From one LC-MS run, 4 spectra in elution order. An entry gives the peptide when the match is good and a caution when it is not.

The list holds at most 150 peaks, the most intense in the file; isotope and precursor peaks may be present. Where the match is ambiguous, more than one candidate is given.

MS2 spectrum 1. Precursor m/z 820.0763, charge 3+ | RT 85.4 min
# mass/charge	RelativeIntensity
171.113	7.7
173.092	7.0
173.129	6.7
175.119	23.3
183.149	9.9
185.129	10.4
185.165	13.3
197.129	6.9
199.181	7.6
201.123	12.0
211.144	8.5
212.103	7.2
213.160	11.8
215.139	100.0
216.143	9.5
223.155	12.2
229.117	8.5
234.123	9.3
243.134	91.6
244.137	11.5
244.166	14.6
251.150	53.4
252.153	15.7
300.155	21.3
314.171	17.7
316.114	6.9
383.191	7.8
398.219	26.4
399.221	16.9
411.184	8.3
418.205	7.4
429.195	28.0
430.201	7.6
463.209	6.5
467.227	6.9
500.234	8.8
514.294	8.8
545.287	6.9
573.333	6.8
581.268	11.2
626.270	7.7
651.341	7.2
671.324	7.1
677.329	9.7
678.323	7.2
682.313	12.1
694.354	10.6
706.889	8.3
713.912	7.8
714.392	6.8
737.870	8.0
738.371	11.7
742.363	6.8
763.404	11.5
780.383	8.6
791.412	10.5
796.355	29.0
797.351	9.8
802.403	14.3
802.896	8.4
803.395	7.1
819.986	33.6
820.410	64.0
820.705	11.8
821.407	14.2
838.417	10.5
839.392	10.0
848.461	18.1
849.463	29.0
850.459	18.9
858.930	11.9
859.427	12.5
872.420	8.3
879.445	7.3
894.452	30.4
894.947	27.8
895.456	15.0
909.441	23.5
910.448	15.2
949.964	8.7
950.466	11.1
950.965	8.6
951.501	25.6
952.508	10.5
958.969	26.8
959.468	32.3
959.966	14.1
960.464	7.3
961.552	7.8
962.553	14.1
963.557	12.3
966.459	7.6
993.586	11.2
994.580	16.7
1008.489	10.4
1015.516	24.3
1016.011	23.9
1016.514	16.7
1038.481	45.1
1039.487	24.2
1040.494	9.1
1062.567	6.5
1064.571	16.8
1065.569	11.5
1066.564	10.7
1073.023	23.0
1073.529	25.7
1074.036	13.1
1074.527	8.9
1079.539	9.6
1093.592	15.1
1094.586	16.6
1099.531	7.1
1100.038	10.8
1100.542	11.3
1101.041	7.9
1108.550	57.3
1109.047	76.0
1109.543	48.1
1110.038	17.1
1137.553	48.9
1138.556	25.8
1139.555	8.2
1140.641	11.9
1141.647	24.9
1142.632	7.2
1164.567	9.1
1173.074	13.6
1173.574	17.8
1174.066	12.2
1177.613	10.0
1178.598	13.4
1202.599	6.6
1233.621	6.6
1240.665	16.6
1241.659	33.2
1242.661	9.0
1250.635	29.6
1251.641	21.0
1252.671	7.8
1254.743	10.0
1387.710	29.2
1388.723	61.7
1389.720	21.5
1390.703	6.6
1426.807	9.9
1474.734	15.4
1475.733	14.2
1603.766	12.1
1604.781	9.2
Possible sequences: {"LEADLEALESHLVELNTYNER": "99%"}
Modified residues: none
Monoisotopic mass: 2457.2023 Da
Precursor mass error: +1.9 ppm
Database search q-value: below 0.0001
Peak annotations: y1 +R (175.12); y3 +NE (418.21); y4 +Y (581.27); y5 +T (682.31); y6 +N (796.36); y7 +L (909.44); y8 +E (1038.48); y9 +V (1137.55); y10 +L (1250.64); y11 +H (1387.71); y11^2 (694.35); y12 +S (1474.73); y12^2 (737.87); y13 +E (1603.77); y13^2 (802.40); y14^2 +L (858.93); y15^2 +A (894.45); y16^2 +E (958.97); y17^2 +L (1015.52); y18^2 +D (1073.02); y19^2 +A (1108.55); y20^2 +E (1173.07); b2 +LE (243.13); b3 +A (314.17); b4 +D (429.20); b6 +LE (671.32); b7 +A (742.36); y10-NH3 (1233.62); y16-H2O^2 (949.96); y16-NH3^2 (950.47); y19-H2O^2 (1099.53); y19-NH3^2 (1100.04); y20-NH3^2 (1164.57); b4-H2O (411.18); a2 (215.14); internal AL (185.13); internal LV-CO (185.17); internal DL-CO (201.12); internal LV (213.16); internal DL (229.12); internal ADL (300.16); internal EAD (316.11); internal LESH (467.23); a2 iso1 (216.14); b2 iso1 (244.14); b4 iso1 (430.20); y12^2 iso1 (738.37); y14^2 iso1 (859.43); y15^2 iso1 (894.95); y15^2 iso2 (895.46); y7 iso1 (910.45); y16-NH3^2 iso1 (950.97); y16^2 iso1 (959.47); y16^2 iso2 (959.97); y16^2 iso3 (960.46); y17^2 iso1 (1016.01); y17^2 iso2 (1016.51); y8 iso1 (1039.49); y8 iso2 (1040.49); y18^2 iso1 (1073.53); y18^2 iso2 (1074.04); y19-NH3^2 iso1 (1100.54); y19-NH3^2 iso2 (1101.04); y19^2 iso1 (1109.05); y19^2 iso2 (1109.54); y19^2 iso3 (1110.04); y9 iso1 (1138.56); y9 iso2 (1139.56); y20^2 iso1 (1173.57); y20^2 iso2 (1174.07); y10 iso1 (1251.64); y12 iso1 (1475.73); y13 iso1 (1604.78)
Another precursor seems to contribute: LHFFMIGFAPLTSR (2+), giving b2 (251.15); b3 (398.22); b4 (545.29); y5 (573.33); y8 (848.46); y9 (961.55)

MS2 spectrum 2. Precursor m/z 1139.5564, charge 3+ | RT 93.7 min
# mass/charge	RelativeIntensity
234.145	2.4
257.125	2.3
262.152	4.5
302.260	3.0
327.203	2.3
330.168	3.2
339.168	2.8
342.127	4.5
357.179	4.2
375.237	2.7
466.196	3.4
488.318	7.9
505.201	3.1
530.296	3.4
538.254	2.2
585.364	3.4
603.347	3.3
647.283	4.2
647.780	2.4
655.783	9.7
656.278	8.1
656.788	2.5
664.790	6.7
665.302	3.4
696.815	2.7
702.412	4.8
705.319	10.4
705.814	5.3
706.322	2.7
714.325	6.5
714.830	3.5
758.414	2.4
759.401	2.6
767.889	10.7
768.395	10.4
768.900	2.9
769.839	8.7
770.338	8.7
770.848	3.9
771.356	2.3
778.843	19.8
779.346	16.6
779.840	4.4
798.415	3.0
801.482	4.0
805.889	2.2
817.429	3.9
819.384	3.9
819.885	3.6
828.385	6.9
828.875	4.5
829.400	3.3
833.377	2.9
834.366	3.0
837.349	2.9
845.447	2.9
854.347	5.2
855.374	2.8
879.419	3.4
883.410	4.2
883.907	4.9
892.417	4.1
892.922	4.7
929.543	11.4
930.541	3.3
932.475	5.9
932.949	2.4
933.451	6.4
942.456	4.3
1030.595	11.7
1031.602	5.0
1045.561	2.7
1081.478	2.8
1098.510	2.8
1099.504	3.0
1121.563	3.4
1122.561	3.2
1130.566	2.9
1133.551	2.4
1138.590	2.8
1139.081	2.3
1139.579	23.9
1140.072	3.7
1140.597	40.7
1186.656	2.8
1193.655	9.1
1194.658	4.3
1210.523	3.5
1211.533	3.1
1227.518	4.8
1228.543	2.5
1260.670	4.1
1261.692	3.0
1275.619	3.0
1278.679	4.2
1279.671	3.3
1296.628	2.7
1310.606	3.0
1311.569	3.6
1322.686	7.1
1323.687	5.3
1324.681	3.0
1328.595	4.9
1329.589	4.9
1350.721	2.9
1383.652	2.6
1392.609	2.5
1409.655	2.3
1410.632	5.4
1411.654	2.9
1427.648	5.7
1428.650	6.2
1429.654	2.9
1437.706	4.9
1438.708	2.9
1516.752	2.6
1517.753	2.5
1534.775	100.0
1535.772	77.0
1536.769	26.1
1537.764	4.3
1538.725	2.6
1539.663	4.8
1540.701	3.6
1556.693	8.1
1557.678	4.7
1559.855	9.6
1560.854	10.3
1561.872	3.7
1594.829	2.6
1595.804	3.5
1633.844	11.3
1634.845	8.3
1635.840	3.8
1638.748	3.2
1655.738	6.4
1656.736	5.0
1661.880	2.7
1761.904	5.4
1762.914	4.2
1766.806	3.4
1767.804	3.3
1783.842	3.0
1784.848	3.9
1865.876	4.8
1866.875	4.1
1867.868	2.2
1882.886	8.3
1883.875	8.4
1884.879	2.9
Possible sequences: {"QVDGSTHEPFETVEVQVPDEYTGAVVDLLSR": "99%"}
Modified residues: none
Monoisotopic mass: 3415.6420 Da
Precursor mass error: +1.6 ppm
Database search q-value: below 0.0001
Peak annotations: y2 +SR (262.15); y3 +L (375.24); y4 +L (488.32); y5 +D (603.35); y6 +V (702.41); y7 +V (801.48); y9 +GA (929.54); y10 +T (1030.60); y11 +Y (1193.66); y12 +E (1322.69); y13 +D (1437.71); y14 +P (1534.78); y14^2 (767.89); y15 +V (1633.84); y15^2 (817.43); y16 +Q (1761.90); b8 (854.35); b11 +PFE (1227.52); b12 +T (1328.60); b12^2 (664.79); b13 +V (1427.65); b13^2 (714.33); b14 +E (1556.69); b14^2 (778.84); b15 +V (1655.74); b15^2 (828.39); b16 +Q (1783.84); b16^2 (892.42); b17 +V (1882.89); y14-H2O (1516.75); b8-NH3 (837.35); b10-NH3 (1081.48); b11-NH3 (1210.52); b12-NH3 (1311.57); b12-H2O^2 (655.78); b13-H2O (1409.66); b13-NH3 (1410.63); b13-H2O^2 (705.32); b14-NH3 (1539.66); b14-H2O^2 (769.84); b15-NH3 (1638.75); b15-H2O^2 (819.38); b16-NH3 (1766.81); b16-H2O^2 (883.41); b17-NH3 (1865.88); b17-H2O^2 (932.95); b17-NH3^2 (933.45); precursor-H2O^3 (1133.55); internal VQV (327.20); internal ETV (330.17); internal EVQ-H2O (339.17); internal PDE (342.13); internal EVQ (357.18); b13-H2O^2 iso1 (705.81); b13-H2O^2 iso2 (706.32); b13^2 iso1 (714.83); y14^2 iso1 (768.40); y14^2 iso2 (768.90); b14-H2O^2 iso1 (770.34); b14^2 iso1 (779.35); b14^2 iso2 (779.84); b15-H2O^2 iso1 (819.89); b16-H2O^2 iso1 (883.91); b16^2 iso1 (892.92); y9 iso1 (930.54); y10 iso1 (1031.60); y11 iso1 (1194.66); b11-NH3 iso1 (1211.53); y12 iso1 (1323.69); y12 iso2 (1324.68); b12 iso1 (1329.59); b13 iso1 (1428.65); b13 iso2 (1429.65); y13 iso1 (1438.71); y14-H2O iso1 (1517.75); y14 iso1 (1535.77); y14 iso2 (1536.77); y14 iso3 (1537.76); y15 iso1 (1634.85); y15 iso2 (1635.84); b15 iso1 (1656.74); y16 iso1 (1762.91); b16-NH3 iso1 (1767.80); b16 iso1 (1784.85); b17-NH3 iso1 (1866.88); b17-NH3 iso2 (1867.87); b17 iso1 (1883.88); b17 iso2 (1884.88)

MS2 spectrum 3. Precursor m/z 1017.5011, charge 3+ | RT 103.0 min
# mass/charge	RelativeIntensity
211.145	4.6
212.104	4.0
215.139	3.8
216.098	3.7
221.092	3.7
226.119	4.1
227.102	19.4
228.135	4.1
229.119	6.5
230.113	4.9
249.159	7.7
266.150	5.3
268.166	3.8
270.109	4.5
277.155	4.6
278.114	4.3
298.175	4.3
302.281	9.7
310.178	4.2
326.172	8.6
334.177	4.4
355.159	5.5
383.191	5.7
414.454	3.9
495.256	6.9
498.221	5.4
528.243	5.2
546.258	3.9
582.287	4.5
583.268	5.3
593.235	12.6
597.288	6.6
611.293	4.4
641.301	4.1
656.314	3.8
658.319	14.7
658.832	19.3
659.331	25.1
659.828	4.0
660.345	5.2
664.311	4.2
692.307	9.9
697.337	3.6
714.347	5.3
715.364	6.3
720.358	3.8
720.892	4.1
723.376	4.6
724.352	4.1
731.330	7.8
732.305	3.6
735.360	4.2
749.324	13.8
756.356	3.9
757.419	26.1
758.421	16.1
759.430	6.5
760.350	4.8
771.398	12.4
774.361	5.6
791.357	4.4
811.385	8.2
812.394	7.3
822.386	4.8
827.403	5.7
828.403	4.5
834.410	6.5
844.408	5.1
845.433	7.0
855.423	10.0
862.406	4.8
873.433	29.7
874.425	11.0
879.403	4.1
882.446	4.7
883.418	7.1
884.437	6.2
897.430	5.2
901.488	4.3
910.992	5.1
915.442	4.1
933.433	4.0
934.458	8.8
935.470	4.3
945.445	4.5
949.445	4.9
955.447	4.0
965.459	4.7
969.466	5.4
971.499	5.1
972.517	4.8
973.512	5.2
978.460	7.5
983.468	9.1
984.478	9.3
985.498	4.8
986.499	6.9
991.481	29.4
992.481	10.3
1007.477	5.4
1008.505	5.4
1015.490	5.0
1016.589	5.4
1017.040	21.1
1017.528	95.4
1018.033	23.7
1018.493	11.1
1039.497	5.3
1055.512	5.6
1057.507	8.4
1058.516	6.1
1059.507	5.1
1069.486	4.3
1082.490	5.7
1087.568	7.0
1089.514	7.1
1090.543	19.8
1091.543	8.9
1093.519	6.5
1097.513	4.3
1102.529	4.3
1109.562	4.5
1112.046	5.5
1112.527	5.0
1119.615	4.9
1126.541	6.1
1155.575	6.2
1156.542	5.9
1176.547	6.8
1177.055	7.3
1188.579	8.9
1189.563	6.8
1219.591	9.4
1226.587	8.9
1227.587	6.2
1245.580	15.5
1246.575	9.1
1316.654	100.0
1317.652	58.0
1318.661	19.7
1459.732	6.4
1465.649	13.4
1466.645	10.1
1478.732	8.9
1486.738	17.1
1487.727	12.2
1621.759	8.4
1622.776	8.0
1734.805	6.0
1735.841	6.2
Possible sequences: {"YIGPDLDVPSMGYGVGLPEVGYLYGQYK": "99%"}
Modified residues: none
Monoisotopic mass: 3049.4783 Da
Precursor mass error: +1.0 ppm
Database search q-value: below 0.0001
Peak annotations: y2 +YK (310.18); y4 +GQ (495.26); y5 +Y (658.32); y6 +L (771.40); y7 +Y (934.46); y8 +G (991.48); y9 +V (1090.54); y10 +E (1219.59); y11 +P (1316.65); y11^2 (658.83); y12^2 +L (715.36); y13 +G (1486.74); y20^2 (1089.51); b2 +YI (277.16); b3 +G (334.18); b5 +PD (546.26); b6 +L (659.33); b7 +D (774.36); b8 +V (873.43); b10 +PS (1057.51); b11 +M (1188.58); b12 +G (1245.58); b14 +YG (1465.65); b16 +VG (1621.76); b17 +L (1734.81); y5-NH3 (641.30); y13-NH3^2 (735.36); b5-H2O (528.24); b7-H2O (756.36); b8-H2O (855.42); b10-H2O (1039.50); a2 (249.16); a8 (845.43); internal LP (211.15); internal GY (221.09); internal PE (227.10); internal DL (229.12); internal GYG (278.11); internal PDL (326.17); internal IGPD (383.19); internal PSMGYG (593.24); y7 iso1 (935.47); y8 iso1 (992.48); b10 iso1 (1058.52); y9 iso1 (1091.54); b12 iso1 (1246.58); y11 iso1 (1317.65); y11 iso2 (1318.66); b14 iso1 (1466.65)

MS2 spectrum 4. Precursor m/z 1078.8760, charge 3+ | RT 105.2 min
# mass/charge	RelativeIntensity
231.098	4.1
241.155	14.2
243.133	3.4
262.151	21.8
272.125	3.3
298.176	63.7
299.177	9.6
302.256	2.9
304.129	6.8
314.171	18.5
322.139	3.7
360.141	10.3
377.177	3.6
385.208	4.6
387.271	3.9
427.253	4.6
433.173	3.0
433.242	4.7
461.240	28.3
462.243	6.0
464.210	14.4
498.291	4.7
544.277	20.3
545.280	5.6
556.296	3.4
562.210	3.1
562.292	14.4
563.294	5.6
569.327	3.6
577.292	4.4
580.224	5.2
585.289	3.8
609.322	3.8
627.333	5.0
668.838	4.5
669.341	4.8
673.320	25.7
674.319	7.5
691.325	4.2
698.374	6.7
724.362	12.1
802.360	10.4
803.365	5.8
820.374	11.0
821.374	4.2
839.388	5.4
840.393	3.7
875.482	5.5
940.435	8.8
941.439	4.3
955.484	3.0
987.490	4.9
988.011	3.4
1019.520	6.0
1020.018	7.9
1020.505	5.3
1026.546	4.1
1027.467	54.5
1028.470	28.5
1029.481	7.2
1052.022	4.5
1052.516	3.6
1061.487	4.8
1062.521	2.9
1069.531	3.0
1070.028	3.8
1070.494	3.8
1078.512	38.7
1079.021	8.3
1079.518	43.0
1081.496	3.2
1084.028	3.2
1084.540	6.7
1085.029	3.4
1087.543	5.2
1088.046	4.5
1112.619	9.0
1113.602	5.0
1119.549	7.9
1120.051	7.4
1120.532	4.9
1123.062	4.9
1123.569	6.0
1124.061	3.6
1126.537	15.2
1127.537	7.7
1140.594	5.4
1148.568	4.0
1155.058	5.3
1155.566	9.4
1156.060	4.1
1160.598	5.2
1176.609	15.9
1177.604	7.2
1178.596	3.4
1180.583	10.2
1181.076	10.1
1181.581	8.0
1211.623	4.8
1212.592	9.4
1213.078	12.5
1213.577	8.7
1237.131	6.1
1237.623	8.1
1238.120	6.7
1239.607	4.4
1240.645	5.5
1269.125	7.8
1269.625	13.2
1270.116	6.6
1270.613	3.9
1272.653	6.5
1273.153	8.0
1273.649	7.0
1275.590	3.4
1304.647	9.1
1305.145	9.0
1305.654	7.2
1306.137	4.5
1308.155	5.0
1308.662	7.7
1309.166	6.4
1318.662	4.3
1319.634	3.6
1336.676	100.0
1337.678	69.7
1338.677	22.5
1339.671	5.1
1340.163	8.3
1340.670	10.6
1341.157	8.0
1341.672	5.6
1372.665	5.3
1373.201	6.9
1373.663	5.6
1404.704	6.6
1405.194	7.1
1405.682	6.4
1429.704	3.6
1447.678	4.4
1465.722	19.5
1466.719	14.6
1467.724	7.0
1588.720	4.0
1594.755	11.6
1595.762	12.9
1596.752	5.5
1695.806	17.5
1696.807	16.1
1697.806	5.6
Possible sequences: {"EALLEAALDAAEGADMLM[Oxidation]VKPGM[Oxidation]PYLDVIR": "60%", "EALLEAALDAAEGADM[Oxidation]LMVKPGM[Oxidation]PYLDVIR": "25%"}
The fragments leave the site open.
Peak annotations, taking the likeliest candidate: y3 +VIR (387.27); y7 (875.48); y10 +PGM[Oxidation] (1176.61); y16^2 (955.48); y18^2 +GA (1019.52); y19^2 +E (1084.03); y20^2 +A (1119.55); y21^2 +A (1155.06); y22^2 +D (1212.59); y23^2 +L (1269.13); y24^2 +A (1304.65); y26^2 +EA (1404.70); b3 +EAL (314.17); b4 +L (427.25); b5 +E (556.30); b6 +A (627.33); b7 +A (698.37); b23^2 (1180.58); y9-NH3 (1062.52); y23-CH4SO^2 (1237.13); y24-CH4SO^2 (1272.65); b6-H2O (609.32); b21-H2O^2 (1069.53); b28-NH3^2 (1465.72); y18^2 iso1 (1020.02); b21-H2O^2 iso1 (1070.03); y20^2 iso1 (1120.05); y21^2 iso1 (1155.57); y21^2 iso2 (1156.06); y10 iso1 (1177.60); b23^2 iso1 (1181.08); b23^2 iso2 (1181.58); y23-CH4SO^2 iso1 (1237.62); y23-CH4SO^2 iso2 (1238.12); y23^2 iso1 (1269.63); y23^2 iso2 (1270.12); y23^2 iso3 (1270.61); y24-CH4SO^2 iso1 (1273.15); y24-CH4SO^2 iso2 (1273.65); y24^2 iso1 (1305.15); y24^2 iso2 (1305.65); y26^2 iso1 (1405.19)

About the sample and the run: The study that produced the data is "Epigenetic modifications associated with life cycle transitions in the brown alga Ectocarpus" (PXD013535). The sample material stems from Ectocarpus siliculosus. The study surveys histone post-translational modifications in the brown alga Ectocarpus by mass spectrometry of gel-purified histones. It combines this census with ChIP-seq and RNA-seq of sporophyte and gametophyte generations to relate histone marks to generation-biased gene expression. The deposited runs are identification runs. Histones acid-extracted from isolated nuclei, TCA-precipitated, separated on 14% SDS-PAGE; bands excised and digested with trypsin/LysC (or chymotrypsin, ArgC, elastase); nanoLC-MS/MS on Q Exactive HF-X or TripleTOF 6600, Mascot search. Sample conditions: strain: Ec32; material: histones from isolated nuclei; extract: acid-extracted histones, SDS-PAGE gel band, protease digest. Protein cleavage by trypsin. Measured on Q Exactive HF-X (HCD).